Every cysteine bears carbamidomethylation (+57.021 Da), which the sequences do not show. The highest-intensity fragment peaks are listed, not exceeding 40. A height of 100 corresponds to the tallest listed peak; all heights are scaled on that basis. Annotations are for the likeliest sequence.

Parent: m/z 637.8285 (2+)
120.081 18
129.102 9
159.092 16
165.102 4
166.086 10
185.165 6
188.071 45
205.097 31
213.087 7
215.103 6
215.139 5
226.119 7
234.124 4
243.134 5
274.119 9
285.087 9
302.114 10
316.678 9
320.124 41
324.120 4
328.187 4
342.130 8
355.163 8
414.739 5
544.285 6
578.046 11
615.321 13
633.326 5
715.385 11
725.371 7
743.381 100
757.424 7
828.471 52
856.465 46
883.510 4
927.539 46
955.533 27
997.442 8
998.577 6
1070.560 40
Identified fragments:
| m/z | ion |
|---|---|
| 205.097 | y(1) |
| 320.124 | y(2) |
| 544.285 | b(6) |
| 615.321 | b(7) |
| 743.381 | b(8) |
| 856.465 | b(9) |
| 955.533 | b(10) |
| 1070.560 | b(11) |
| 302.114 | y(2)-H2O |
| 725.371 | b(8)-H2O |
| 715.385 | a(8) |
| 828.471 | a(9) |
| 927.539 | a(10) |
| 215.103 | int. VD |
| 328.187 | int. IVD |
| 159.092 | imm W |
Leading candidate: TGGRATAQIVDW (0.99)
Modifications: none
Chemical formula: C55H87N17O18
Calculated monoisotopic mass: 1273.6415 Da
Error: +0.7 ppm
Explained intensity: 68%
Cleavages seen: 6 of 11
Protein match: Protein disulfide-isomerase 1 (pdi-1, Q17967)
Residues: 113-124
Species: Caenorhabditis elegans
Neutral mass: 1273.642 Da

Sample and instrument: Organism of origin: Caenorhabditis elegans. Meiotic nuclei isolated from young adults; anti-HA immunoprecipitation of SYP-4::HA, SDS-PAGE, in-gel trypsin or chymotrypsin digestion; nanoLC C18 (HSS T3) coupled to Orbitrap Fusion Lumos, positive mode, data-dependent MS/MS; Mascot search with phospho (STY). Conditions of this sample: strain: syp-4::ha(ie29); gfp::cosa-1(meIs8); genotype: HA-tagged SYP-4, GFP-tagged COSA-1; material: meiotic nuclei from germline; time: young adult (48 hours after L1); medium: peptone-enriched nematode growth medium with E. coli OP50; treatment: bait: anti-HA antibody (SYP-4::HA); extract: anti-HA immunoprecipitation, in-gel digestion. The enzyme used for digestion was chymotrypsin.